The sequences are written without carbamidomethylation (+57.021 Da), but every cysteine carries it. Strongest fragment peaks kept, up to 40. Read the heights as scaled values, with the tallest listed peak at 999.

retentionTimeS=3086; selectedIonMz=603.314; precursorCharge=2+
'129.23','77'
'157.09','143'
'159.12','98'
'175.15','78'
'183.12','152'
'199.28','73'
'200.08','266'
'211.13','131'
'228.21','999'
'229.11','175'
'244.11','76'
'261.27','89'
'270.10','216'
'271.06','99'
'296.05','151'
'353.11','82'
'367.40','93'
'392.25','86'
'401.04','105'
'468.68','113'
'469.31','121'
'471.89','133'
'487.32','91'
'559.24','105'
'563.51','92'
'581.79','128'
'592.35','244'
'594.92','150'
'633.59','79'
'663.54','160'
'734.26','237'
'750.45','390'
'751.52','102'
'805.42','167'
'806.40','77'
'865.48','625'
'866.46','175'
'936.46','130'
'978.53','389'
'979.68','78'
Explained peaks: {"y2 +NK": 261.27, "y3 +M": 392.25, "y5 +SL": 592.35, "y6 +A": 663.54, "y7 +S": 750.45, "y8 +D": 865.48, "y9 +I": 978.53, "b2 +IN": 228.21, "y1-H2O": 129.23, "y2-NH3": 244.11, "y4-H2O": 487.32, "b2-NH3": 211.13, "a2": 200.08, "y7 M+1": 751.52, "y8 M+1": 866.46, "y9 M+1": 979.68}
Peptide call: INIDSASLMNK [99%]
Theoretical neutral mass: 1204.6122 Da
Matched intensity: 57%
Cleavages seen: 7 of 10
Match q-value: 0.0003
Neutral mass: 1204.613 Da
Order not fixed by the main ion series: I1-N2, S7-L8, N10-K11

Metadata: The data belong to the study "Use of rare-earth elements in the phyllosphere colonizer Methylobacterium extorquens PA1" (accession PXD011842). Taxonomy: Methylorubrum extorquens PA1. Sample details: strain: PA1; material: bacterial cells. Protein cleavage by trypsin. Instrument: Orbitrap Fusion, HCD. Expect fragment mass errors of up to 0.5 m/z.